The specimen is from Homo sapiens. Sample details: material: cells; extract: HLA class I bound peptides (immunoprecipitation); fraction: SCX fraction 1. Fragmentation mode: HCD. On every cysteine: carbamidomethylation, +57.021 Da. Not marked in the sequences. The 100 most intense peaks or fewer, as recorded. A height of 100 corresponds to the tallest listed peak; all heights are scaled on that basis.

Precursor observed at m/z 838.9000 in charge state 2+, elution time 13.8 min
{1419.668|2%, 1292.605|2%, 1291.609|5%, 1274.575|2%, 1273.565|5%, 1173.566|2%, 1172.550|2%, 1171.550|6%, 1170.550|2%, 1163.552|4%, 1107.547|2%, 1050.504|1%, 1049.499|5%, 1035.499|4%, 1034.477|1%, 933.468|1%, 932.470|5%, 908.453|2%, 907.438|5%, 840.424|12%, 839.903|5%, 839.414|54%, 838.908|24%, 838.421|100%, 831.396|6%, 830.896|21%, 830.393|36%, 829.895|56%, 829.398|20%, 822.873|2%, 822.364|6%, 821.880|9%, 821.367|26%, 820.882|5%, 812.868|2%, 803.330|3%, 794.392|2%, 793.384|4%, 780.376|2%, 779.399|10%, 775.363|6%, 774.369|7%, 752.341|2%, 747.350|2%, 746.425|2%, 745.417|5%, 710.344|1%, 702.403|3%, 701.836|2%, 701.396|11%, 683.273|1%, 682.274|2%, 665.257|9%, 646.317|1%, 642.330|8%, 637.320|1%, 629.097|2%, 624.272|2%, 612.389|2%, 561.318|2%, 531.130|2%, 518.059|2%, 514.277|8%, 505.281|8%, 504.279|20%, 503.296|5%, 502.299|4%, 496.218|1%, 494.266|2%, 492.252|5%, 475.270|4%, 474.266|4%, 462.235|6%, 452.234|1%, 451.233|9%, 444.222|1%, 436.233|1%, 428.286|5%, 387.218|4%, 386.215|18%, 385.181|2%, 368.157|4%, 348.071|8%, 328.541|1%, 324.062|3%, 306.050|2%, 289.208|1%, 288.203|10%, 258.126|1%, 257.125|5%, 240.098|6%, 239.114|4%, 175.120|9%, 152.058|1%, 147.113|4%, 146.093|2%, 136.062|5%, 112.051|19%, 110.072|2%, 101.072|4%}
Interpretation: QQQQQQQHQQPNR isolated at M+1 - probable, 90%
Monoisotopic mass: 1674.7935 Da; Neutral mass: 1675.785 Da (M+1 peak); Residues whose order the peaks leave open: P11-N12
Annotation: y1 at 175.120; y3 at 386.215; y4 at 514.277; y5 at 642.330; y6 at 779.399; y7 at 907.438; y8 at 1035.499; y9 at 1163.552; y10 at 1291.609; y10 2+ at 646.317; y11 at 1419.668; y11 2+ at 710.344; y12 2+ at 774.369; b2 at 257.125; b3 at 385.181; b8 at 1034.477; y11-NH3 2+ at 701.836; b2-H2O at 239.114; b2-NH3 at 240.098; b3-NH3 at 368.157; b4-NH3 at 496.218; b5-NH3 at 624.272; b6-NH3 at 752.341; b10-NH3 at 1273.565; a1 at 101.072; prec-H2O 2+ at 829.398; prec-NH3 2+ at 829.895; Imm-H at 110.072; b2 13C at 258.126; y3 13C at 387.218; prec-NH3 2+ 13C at 830.393; prec-NH3 2+ 13C2 at 830.896; prec-NH3 2+ 13C3 at 831.396; b10-NH3 13C at 1274.575; y10 13C at 1292.605